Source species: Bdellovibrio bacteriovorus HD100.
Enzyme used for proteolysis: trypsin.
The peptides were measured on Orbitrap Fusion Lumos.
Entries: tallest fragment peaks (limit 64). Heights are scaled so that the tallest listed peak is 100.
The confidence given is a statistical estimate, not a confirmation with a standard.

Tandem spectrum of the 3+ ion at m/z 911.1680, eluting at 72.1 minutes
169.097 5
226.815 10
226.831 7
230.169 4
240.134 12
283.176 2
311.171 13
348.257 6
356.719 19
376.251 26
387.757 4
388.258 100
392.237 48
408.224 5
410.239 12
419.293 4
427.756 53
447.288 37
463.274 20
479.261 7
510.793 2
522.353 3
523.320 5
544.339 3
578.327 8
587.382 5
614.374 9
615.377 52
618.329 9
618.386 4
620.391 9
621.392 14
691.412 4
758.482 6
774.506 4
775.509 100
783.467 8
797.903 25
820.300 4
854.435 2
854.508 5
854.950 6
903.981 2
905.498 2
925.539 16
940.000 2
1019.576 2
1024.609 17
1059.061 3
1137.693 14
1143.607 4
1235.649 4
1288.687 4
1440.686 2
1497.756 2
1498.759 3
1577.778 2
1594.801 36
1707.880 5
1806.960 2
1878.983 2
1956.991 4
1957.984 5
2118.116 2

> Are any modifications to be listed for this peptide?
Yes, it has a TMTpro tag on the N-terminus and a TMTpro tag on K21.

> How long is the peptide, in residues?
A total of 21 residues.

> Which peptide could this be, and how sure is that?
1. (tmtpro)-AAPAPAAAVIPFDTDEDPRAK(tmtpro) (prob. 99%)

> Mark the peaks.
{"169.10": "int. AP", "240.13": "int. APA", "311.17": "int. APAA", "348.26": "a1", "376.25": "b1", "388.26": "y4^2", "408.22": "int. PAPAA", "410.24": "int. PAAAV", "419.29": "a2", "447.29": "b2", "479.26": "int. PAPAAA", "522.35": "y2", "523.32": "int. PAAAVI", "544.34": "b3", "587.38": "a4", "615.38": "b4", "618.33": "y8^2", "758.48": "y4-NH3", "775.51": "y4", "783.47": "b6", "797.90": "y11^2", "854.51": "b7", "903.98": "y13^2", "905.50": "prec-NH3^3", "925.54": "b8", "1019.58": "y6", "1024.61": "b9", "1059.06": "y17^2", "1137.69": "b10", "1235.65": "y8", "1497.76": "y10", "1498.76": "y10+i", "1577.78": "y11-NH3", "1594.80": "y11", "1707.88": "y12", "1806.96": "y13", "1956.99": "b17", "1957.98": "b17+i"}

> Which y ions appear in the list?
y2, y4, y6, y8, y10, y11, y12, y13 and y17.

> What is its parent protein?
Chemotaxis protein (Bd0663, Q6MQ24), residues 522 to 542.

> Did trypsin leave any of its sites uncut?
1; cleavage was missed after R19.

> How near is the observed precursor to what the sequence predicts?
The theoretical m/z is 911.1685, which gives an error of -0.6 ppm.